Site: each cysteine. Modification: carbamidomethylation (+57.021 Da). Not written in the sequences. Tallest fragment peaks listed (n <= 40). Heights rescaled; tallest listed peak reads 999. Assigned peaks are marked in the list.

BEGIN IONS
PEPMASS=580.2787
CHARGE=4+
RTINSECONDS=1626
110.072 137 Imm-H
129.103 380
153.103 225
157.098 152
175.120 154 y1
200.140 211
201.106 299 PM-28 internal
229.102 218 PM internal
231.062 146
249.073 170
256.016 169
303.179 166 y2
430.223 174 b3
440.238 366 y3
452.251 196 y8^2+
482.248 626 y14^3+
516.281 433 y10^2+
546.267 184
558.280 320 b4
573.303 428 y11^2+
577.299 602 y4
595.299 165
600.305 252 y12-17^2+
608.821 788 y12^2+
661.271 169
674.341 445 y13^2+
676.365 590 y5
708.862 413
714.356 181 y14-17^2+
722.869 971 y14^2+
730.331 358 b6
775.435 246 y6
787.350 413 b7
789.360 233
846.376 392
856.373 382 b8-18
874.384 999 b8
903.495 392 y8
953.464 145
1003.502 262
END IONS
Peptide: RSWQGDGSPMANGAGAVVHHQR
Conf.: near certain, 99%
Molecular formula: C96H148N36O30S
Calculated mass: 2317.0883 Da
Backbone bonds with an ion: 16 of 21
From protein: Epsin-3 (EPN3, Q9H201)
Protein positions: 257-278
Organism: Homo sapiens
Measured neutral mass: 2317.086 Da
Order not fixed by the main ion series: R1-W3, G5-D6, G13-A14, G15-A16

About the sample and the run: Organism: Homo sapiens. Fragmentation: HCD.